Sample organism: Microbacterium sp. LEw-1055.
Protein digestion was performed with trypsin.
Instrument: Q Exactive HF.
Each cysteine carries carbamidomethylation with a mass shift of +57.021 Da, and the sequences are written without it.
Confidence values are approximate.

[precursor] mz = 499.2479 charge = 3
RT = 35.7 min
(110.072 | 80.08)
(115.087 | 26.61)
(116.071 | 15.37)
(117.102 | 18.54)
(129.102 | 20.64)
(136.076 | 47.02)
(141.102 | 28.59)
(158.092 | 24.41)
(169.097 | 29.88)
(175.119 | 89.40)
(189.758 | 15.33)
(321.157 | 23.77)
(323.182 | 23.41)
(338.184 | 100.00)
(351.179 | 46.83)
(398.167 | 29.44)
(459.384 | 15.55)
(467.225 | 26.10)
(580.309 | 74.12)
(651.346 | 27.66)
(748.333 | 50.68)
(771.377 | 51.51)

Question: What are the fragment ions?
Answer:
  175.119 y1
  338.184 y2
  467.225 y3
  580.309 y4
  651.346 y5
  351.179 b4
  748.333 b9
  158.092 y1-NH3
  321.157 y2-NH3
  115.087 a2
  323.182 a4
  141.102 int(PA-CO)
  169.097 int(PA)
  398.167 int(PGGAD)
  110.072 imm(H)
  136.076 imm(Y)

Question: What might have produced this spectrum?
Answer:
#1 AAAHPGGADPALEYR (prob. 99%)

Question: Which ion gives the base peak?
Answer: m/z 338.184 is assigned as y2, that is, the last 2 residues (YR), charge 1+.